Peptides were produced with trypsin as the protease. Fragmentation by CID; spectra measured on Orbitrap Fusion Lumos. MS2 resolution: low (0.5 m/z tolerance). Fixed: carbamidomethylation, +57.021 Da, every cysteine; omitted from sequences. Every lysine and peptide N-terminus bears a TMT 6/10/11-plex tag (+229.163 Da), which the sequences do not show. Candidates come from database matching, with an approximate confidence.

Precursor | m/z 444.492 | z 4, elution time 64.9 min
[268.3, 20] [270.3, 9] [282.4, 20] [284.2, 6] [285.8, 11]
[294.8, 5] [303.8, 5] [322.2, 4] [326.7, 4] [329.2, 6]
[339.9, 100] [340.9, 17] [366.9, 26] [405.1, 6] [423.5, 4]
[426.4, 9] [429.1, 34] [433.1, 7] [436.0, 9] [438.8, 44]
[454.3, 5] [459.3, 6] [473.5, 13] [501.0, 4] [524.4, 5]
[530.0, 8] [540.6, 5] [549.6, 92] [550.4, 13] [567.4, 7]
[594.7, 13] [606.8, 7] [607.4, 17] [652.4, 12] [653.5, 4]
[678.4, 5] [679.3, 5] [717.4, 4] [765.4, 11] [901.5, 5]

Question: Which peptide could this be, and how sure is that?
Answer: VPHDPVALEEHFR
Probability: 99%
Close rivals: -

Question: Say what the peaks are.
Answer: b4 2+ at 339.9, y9 2+ at 549.6, b6-H2O 2+ at 429.1, y9 3+ at 366.9, b3 2+ at 282.4, b9 2+ at 594.7, b7 2+ at 473.5, b2 at 426.4, b8 2+ at 530.0, y10 2+ at 606.8, b1 at 329.2, y3 at 459.3, b4 at 678.4, y4 2+ at 294.8, y7 at 901.5, y8 2+ at 501.0, y2 at 322.2, y5 at 717.4

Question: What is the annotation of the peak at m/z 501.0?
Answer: At m/z 501.0: y8 2+, corresponding to the last 8 residues (VALEEHFR), charge 2+.

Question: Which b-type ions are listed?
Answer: b1, b2, b3, b4, b7, b8 and b9.

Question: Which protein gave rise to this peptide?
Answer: Switch-associated protein 70 (SWAP70, Q9UH65), residues 45 to 57.